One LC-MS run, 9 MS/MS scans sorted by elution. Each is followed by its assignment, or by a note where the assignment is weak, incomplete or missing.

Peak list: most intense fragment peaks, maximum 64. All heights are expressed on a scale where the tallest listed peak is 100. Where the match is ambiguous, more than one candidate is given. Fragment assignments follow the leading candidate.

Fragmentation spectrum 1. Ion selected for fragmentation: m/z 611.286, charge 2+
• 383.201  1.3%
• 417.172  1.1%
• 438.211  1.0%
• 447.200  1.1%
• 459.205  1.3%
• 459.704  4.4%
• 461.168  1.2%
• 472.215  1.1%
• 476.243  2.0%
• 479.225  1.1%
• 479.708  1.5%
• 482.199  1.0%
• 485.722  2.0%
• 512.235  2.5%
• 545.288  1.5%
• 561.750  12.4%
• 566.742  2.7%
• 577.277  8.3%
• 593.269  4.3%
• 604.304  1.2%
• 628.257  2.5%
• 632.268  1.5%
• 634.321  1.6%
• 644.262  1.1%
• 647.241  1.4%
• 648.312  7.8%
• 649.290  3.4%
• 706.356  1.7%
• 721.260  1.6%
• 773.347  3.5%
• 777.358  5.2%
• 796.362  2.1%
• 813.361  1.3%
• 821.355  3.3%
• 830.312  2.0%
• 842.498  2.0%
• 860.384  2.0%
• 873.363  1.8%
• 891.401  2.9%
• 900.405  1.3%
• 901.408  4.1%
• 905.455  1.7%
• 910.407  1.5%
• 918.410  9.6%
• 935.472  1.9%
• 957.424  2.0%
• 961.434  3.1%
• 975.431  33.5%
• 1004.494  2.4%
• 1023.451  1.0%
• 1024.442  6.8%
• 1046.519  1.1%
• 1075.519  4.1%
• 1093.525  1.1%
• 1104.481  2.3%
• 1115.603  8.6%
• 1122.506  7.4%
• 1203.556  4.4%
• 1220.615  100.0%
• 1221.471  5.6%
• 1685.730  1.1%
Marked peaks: {"y4": 476.243, "y7": 821.355, "y8": 918.410, "y8(2+)": 459.704, "y9": 975.431, "y10": 1122.506, "y10(2+)": 561.750, "b9": 961.434, "y8-H2O": 900.405, "y9-H2O": 957.424, "y9-H2O(2+)": 479.225, "y9-NH3(2+)": 479.708, "y10-H2O": 1104.481, "b4-H2O": 383.201, "int. FGPD": 417.172}
Call: VFGPDETQSNK
Confidence: near certain
Bond coverage: 6 of 10; Order not fixed by the main ion series: D5-T7, Q8-S9, N10-K11
Another precursor seems to contribute: AQNNFNEAMGK/2 at m/z 612.27, with y6 649.290, y7 796.362, y8 910.407, y9 1024.442

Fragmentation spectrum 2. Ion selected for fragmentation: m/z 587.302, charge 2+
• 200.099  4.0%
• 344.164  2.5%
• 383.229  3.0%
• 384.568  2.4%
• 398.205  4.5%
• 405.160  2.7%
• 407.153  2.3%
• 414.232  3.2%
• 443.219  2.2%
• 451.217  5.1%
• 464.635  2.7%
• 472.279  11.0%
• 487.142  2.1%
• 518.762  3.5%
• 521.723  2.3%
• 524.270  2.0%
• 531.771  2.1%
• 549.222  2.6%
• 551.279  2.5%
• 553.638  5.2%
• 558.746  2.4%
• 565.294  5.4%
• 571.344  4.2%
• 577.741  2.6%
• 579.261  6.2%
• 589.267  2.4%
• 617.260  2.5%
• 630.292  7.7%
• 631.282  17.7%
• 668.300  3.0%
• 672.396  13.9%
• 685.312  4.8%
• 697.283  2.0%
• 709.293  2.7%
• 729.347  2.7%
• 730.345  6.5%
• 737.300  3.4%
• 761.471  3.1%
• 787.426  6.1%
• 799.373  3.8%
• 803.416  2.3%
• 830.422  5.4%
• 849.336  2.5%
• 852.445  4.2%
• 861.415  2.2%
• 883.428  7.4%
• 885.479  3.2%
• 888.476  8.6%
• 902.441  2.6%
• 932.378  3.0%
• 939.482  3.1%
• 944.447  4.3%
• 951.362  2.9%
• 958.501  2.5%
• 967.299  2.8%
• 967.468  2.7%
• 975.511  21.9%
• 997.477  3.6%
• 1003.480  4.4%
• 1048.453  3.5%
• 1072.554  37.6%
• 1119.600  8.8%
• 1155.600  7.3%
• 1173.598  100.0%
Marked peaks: {"y4": 472.279, "y5": 571.344, "y6": 672.396, "y7": 787.426, "y8": 888.476, "y9": 975.511, "y10": 1072.554, "b8": 799.373, "precursor": 1173.598, "int. STDT": 405.160}
Call: TPSTDTVPTVR
Confidence: very likely
Bond coverage: 8 of 10; Order not fixed by the main ion series: T9-R11

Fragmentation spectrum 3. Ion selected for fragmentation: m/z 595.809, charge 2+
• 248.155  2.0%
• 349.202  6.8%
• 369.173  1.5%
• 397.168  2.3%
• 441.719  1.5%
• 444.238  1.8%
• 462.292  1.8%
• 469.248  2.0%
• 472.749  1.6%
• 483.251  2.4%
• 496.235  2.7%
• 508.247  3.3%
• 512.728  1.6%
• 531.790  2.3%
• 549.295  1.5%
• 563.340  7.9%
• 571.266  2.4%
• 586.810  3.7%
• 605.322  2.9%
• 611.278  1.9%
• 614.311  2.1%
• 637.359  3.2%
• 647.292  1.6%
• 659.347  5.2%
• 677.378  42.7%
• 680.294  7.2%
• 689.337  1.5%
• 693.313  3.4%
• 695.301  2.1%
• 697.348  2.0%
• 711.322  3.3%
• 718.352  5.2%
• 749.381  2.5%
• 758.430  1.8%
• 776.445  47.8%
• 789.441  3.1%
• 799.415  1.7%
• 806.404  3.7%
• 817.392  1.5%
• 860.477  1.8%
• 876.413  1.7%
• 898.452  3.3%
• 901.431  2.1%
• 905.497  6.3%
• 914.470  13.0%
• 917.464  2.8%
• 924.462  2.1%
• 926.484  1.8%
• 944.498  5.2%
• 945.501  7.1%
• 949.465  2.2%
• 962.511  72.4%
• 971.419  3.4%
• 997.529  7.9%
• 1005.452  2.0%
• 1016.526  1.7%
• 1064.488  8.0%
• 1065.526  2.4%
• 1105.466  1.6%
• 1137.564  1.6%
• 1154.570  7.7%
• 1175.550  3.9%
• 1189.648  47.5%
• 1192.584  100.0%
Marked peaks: {"y3": 349.202, "y4": 462.292, "y5": 563.340, "y6": 677.378, "y7": 776.445, "y8": 905.497, "y9": 962.511, "y7-H2O": 758.430, "y8-H2O(2+)": 444.238, "y9-H2O": 944.498, "y9-NH3": 945.501, "y9-H2O(2+)": 472.749, "b4-H2O": 397.168, "b5-H2O": 496.235, "b6-NH3": 611.278, "b7-H2O": 711.322, "precursor-H2O(2+)": 586.810}
Call: EVGEVNTITTK
Confidence: near certain
Bond coverage: 7 of 10; Order not fixed by the main ion series: E1-V2, T9-K11

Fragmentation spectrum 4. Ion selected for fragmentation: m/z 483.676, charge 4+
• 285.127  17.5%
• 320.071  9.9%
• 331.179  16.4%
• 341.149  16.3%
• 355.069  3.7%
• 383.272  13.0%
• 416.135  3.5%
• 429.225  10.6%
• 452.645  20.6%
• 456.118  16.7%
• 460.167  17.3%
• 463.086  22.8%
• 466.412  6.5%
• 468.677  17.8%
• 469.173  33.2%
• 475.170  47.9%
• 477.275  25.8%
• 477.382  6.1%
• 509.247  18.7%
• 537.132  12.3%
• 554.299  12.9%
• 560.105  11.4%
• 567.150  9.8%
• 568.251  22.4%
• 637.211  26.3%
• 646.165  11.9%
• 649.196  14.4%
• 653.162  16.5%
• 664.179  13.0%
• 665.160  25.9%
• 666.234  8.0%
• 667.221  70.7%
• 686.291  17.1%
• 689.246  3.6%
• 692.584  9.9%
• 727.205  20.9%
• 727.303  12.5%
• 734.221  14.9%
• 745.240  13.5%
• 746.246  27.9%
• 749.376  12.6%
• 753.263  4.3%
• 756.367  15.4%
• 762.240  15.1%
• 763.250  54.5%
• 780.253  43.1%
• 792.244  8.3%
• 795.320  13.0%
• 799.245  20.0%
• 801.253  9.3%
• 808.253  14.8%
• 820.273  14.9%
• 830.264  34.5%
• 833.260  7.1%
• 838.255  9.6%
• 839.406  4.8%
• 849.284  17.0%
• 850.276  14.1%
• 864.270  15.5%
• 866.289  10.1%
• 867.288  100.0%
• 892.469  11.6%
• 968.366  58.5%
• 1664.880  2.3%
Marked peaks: none
Call: not identified

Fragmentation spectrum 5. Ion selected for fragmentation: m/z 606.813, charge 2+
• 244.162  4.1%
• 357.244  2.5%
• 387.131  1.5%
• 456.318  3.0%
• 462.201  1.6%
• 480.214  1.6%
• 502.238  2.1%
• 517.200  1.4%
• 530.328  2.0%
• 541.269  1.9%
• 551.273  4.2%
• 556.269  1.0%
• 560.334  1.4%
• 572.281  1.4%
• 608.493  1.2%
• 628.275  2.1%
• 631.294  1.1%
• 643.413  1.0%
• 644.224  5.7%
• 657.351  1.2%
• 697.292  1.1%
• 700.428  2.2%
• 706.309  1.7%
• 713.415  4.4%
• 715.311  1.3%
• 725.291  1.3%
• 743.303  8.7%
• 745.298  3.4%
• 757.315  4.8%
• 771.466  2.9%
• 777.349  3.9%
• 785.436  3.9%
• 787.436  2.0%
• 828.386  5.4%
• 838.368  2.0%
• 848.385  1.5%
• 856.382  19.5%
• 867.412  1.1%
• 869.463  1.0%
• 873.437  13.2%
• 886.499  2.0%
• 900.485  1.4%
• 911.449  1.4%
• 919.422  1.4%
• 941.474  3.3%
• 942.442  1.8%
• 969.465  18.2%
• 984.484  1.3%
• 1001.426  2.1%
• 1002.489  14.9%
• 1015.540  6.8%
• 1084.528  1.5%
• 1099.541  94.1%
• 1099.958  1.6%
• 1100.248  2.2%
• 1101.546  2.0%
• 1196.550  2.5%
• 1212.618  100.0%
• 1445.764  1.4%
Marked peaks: {"y8": 873.437, "y9": 1002.489, "y10": 1099.541, "y9-H2O": 984.484, "y10-H2O(2+)": 541.269, "precursor": 1212.618}
Call: IPEGQISEPSR
Confidence: long shot
Another precursor seems to contribute: EAHAAPEAAANPEAVIEK/3 at m/z 606.63, with b8 777.349, y7 785.436, b9 848.385, b10 919.422

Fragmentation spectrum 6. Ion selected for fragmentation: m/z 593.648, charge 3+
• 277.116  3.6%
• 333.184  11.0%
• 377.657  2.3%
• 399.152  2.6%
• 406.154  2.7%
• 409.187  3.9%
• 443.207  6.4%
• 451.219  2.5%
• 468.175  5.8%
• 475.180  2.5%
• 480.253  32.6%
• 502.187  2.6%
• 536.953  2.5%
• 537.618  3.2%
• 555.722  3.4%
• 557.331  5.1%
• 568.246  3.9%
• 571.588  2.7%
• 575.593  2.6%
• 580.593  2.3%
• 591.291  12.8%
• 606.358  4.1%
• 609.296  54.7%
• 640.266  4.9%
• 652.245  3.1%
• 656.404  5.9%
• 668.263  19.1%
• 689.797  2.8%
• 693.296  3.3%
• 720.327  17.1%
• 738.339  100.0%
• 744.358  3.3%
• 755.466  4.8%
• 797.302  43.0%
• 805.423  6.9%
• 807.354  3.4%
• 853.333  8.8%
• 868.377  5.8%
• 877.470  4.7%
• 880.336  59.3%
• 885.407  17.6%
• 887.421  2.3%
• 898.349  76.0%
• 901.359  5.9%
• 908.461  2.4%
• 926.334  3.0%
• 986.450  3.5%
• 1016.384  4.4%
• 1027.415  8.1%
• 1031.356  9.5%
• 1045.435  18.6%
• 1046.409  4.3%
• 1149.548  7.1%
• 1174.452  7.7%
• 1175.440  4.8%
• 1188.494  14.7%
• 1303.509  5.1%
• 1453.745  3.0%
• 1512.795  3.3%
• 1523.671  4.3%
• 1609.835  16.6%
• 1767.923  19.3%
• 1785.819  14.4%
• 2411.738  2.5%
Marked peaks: none
Call: no confident match

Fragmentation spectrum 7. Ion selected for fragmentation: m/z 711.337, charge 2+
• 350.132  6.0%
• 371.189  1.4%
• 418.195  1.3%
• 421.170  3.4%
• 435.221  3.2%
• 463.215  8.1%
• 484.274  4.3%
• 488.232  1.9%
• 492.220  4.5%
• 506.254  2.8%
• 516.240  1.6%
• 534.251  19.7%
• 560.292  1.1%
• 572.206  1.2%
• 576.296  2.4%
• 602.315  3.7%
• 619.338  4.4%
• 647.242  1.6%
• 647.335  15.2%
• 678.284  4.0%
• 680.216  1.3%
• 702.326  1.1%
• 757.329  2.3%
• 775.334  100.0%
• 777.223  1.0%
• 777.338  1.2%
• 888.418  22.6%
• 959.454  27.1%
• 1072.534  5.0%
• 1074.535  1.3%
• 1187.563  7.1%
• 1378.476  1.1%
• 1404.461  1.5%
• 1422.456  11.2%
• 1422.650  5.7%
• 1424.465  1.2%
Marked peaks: none
Call: none found

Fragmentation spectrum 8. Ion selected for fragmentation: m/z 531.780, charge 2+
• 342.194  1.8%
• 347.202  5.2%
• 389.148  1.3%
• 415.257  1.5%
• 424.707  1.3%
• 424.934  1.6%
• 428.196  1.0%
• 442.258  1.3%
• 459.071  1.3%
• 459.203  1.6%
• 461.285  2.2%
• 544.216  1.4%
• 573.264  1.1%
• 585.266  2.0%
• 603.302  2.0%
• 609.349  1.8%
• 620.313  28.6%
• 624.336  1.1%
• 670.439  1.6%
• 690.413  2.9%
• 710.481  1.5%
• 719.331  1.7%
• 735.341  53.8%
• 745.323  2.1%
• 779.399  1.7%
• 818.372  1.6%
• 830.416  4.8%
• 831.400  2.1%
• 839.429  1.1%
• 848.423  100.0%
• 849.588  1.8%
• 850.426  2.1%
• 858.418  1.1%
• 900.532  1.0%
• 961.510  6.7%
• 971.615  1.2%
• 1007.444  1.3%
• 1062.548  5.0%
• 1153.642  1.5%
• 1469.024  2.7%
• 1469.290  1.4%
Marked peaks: none
Call: unidentified

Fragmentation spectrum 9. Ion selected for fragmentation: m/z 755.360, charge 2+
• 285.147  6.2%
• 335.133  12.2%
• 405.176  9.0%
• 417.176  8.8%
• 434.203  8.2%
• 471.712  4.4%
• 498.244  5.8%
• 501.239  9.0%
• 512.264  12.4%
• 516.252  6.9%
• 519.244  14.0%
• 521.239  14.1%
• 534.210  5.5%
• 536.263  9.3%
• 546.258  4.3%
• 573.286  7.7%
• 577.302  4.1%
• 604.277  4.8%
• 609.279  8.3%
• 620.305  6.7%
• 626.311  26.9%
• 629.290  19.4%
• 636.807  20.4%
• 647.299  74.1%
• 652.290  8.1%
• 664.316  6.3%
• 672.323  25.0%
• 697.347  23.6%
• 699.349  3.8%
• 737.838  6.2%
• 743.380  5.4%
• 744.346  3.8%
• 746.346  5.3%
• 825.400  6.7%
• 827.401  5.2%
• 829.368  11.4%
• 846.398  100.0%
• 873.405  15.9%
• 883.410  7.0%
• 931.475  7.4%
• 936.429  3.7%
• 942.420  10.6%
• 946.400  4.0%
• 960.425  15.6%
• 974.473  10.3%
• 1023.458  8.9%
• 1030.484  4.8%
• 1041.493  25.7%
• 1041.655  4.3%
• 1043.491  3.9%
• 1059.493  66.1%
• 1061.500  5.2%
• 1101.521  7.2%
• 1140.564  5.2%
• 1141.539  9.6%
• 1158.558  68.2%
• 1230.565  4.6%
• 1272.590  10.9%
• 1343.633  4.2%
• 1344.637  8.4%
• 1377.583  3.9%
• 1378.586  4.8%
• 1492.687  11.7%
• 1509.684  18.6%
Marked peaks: none
Call: not identified

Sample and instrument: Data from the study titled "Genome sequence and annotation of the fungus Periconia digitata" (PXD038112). Sample from Periconia digitata. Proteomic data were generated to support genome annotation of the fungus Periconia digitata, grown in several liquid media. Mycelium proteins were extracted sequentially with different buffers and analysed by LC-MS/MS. Experimental condition: strain: Y3 (CNCM I-4278); material: mycelium. enzyme=trypsin. Instrument for these spectra: timsTOF Pro.